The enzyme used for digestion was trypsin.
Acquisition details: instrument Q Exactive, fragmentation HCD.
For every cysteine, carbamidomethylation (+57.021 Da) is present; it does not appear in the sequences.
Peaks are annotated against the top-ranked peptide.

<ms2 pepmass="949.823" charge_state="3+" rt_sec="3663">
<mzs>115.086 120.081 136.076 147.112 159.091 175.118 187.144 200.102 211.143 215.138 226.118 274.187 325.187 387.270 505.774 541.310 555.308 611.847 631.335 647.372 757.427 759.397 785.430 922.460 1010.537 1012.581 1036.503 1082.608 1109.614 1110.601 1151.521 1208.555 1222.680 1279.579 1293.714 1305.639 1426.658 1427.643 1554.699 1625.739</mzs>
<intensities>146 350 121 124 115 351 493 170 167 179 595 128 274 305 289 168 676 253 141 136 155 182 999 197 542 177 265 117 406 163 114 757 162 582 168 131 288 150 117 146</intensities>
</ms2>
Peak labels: 120.081 imm F | 136.076 imm Y | 175.118 y1 | 200.102 internal AQ | 211.143 internal LP | 226.118 internal PQ | 274.187 y2 | 325.187 internal PQV | 387.270 y3 | 505.774 b9++ | 555.308 b10++ | 611.847 b11++ | 631.335 y5 | 647.372 b12++ | 757.427 a7 | 759.397 y6 | 785.430 b7 | 922.460 y7 | 1010.537 b9 | 1036.503 y8 | 1109.614 b10 | 1151.521 y9 | 1208.555 y10 | 1222.680 b11 | 1279.579 y11 | 1293.714 b12 | 1426.658 y12 | 1554.699 y13 | 1625.739 y14
Candidate peptides:
- RPYPASLPQVLAQFAGDNYQEDLVR: confident, 99%
Modifications: none
Calculated mass: 2846.4351 Da
Bonds covered: 16 of 24
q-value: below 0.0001
Measured neutral mass: 2846.447 Da
Order taken from the database: R1-L7, P8-Q9, E21-D22